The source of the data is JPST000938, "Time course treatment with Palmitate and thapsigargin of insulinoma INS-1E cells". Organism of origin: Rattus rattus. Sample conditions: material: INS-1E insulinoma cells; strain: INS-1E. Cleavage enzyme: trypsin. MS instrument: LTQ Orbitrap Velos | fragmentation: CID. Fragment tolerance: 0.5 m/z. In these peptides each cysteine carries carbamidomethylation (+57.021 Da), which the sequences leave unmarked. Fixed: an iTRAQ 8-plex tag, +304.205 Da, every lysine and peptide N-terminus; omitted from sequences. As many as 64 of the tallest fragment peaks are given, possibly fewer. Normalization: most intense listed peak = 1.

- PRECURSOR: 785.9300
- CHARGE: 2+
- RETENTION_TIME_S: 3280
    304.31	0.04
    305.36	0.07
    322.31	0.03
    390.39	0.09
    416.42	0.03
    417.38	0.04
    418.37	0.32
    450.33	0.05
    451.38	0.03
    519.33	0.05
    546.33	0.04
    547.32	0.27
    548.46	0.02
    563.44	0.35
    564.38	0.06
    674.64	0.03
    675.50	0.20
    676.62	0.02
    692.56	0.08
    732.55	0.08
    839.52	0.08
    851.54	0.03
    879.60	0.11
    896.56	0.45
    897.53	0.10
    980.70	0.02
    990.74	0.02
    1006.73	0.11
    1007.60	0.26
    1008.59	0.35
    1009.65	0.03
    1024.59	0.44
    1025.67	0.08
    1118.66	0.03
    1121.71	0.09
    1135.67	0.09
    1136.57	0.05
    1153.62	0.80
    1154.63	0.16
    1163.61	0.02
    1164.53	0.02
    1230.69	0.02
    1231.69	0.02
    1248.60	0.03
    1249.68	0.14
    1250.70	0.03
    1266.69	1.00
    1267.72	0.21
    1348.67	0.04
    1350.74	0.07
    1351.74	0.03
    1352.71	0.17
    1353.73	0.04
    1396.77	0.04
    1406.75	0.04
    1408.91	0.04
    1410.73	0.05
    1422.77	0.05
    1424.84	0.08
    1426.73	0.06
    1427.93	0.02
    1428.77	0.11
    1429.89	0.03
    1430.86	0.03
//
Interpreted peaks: 1153.62 y9, 896.56 y7, 1024.59 y8, 1008.59 b6, 563.44 y4, 418.37 b1, 547.32 b2, 1007.60 y8-NH3, 675.50 b3, 1154.63 y9+i, 1249.68 b8, 879.60 b5, 897.53 y7+i, 1135.67 y9-H2O, 1121.71 b7, 390.39 a1, 1025.67 y8+i, 692.56 y5, 839.52 y6, 732.55 b4, 564.38 y4+i, 450.33 y3, 519.33 a2, 1396.77 b9, 546.33 y4-NH3, 304.31 y2-H2O, 1009.65 b6+i, 851.54 a5, 1250.70 b8+i, 322.31 y2, 990.74 b6-H2O, 980.70 a6, 676.62 b3+i, 1231.69 b8-H2O, 548.46 b2+i
Suggested sequence: LEQGFELQFR - firm, 99%
Elemental formula: C65[13C]7H111N18[15N]O20; Theoretical neutral mass: 1569.8458 Da; Error: -0.2 ppm; Explained intensity: 66%; Backbone bonds with an ion: 9 of 9; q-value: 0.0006; Order not shown by the fragments: none